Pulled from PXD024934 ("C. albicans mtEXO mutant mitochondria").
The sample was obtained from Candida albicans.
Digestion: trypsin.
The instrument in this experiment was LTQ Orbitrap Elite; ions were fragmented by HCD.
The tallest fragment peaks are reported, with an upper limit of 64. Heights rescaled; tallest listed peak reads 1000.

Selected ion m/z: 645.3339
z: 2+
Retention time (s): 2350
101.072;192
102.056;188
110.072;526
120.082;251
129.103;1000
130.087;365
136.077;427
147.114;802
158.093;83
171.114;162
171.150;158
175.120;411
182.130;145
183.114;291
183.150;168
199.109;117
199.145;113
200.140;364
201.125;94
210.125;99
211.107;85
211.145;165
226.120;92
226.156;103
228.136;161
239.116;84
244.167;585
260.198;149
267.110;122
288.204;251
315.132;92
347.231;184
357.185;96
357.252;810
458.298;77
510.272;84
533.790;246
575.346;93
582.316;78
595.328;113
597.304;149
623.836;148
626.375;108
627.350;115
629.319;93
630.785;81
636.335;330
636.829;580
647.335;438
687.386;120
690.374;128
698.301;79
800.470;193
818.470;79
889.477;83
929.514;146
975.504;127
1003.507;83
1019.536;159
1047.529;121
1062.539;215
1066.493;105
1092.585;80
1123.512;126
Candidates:
1. QVEDKDLDSLK (near certain)
Modifications: none
Chemical formula: C54H92N14O22
Calculated monoisotopic mass: 1288.6511 Da
Precursor mass error: +1.7 ppm
Matched intensity: 40%
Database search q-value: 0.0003
Source protein: Virulence protein SSD1 (SSD1, Q5AK62)
Species: Candida albicans
Precursor neutral mass: 1288.653 Da
What each peak is: 101.07 -> a1 | 102.06 -> imm. E | 129.10 -> y1-H2O | 130.09 -> y1-NH3 | 147.11 -> y1 | 200.14 -> a2 | 210.13 -> b2-H2O | 211.11 -> b2-NH3 | 228.14 -> b2 | 260.20 -> y2 | 347.23 -> y3 | 357.19 -> b3 | 575.35 -> y5 | 636.34 -> prec-H2O++ | 636.83 -> prec-NH3++ | 690.37 -> y6 | 698.30 -> b6-NH3 | 800.47 -> y7-H2O | 818.47 -> y7 | 1062.54 -> y9